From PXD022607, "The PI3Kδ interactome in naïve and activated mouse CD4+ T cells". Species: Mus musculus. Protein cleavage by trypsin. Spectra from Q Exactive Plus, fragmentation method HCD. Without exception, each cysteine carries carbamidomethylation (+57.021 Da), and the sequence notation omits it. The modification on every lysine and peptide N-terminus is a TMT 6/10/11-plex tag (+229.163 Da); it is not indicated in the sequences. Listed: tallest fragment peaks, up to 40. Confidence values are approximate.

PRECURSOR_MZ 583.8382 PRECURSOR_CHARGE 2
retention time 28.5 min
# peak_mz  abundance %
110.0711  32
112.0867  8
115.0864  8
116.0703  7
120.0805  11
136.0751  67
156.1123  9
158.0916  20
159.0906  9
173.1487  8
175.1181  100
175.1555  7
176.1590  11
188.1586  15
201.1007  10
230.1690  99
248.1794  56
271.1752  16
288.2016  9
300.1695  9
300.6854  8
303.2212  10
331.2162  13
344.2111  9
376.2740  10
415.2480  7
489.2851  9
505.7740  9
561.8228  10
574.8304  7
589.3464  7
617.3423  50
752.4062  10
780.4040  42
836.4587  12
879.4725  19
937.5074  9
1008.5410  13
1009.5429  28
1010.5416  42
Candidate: TGTQYVLR
Reliability: 99%
Elemental formula: C49[13C]4H88N13[15N]O15
Precursor error: -3.4 ppm
Backbone bonds with an ion: 6 of 7
Source protein: NK13 (Serpinb6b, O08804)
Residues the ladder does not order: G2-T3
Peaks accounted for:
175.12  y1
288.20  y2
836.46  y7
331.22  b1
489.29  b3
617.34  b4
780.40  b5
879.47  b6
158.09  y1-NH3
271.18  y2-NH3
303.22  a1
589.35  a4
752.41  a5
574.83  parent-H2O++
112.09  R-NH3 immonium
136.08  Y immonium
230.17  whole tag